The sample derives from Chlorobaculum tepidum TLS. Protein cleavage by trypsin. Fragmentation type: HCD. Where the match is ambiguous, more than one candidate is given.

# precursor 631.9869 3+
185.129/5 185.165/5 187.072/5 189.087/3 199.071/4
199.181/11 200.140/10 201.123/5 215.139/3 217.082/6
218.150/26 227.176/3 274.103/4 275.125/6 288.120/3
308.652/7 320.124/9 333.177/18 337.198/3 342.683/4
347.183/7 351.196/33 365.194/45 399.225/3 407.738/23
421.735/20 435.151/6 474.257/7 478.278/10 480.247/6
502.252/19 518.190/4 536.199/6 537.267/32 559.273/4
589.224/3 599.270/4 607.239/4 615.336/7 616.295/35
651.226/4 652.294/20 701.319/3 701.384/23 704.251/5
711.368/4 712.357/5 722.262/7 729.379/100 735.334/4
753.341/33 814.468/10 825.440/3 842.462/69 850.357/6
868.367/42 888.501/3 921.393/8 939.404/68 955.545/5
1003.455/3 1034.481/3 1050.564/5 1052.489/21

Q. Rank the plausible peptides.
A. NLHHGGIIIADTDGFDAK (very strong)

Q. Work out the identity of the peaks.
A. y2 = 218.150, y3 = 333.177, y4 = 480.247, y5 = 537.267, y6 = 652.294, y7 = 753.341, y8 = 868.367, y9 = 939.404, y10 = 1052.489, b3 = 365.194, b4 = 502.252, b5 = 559.273, b6 = 616.295, b6^2+ = 308.652, b7 = 729.379, b8 = 842.462, b8^2+ = 421.735, b9 = 955.545, b9^2+ = 478.278, y2-NH3 = 201.123, y7-H2O = 735.334, y8-H2O = 850.357, y9-H2O = 921.393, y10-H2O = 1034.481, b3-H2O = 347.183, b6-NH3 = 599.270, b7-H2O = 711.368, b7-NH3 = 712.357, b8-NH3 = 825.440, a2 = 200.140, a3 = 337.198, a4 = 474.257, a7 = 701.384, a8 = 814.468, IA internal = 185.129, AD internal = 187.072, DT-CO internal = 189.087, DT-H2O internal = 199.071, II-CO internal = 199.181, DT internal = 217.082, II internal = 227.176, TDG internal = 274.103, HH internal = 275.125, ADT internal = 288.120, DGF internal = 320.124, DGFD internal = 435.151

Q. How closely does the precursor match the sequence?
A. Error +0.4 ppm vs. calculated m/z 631.9866.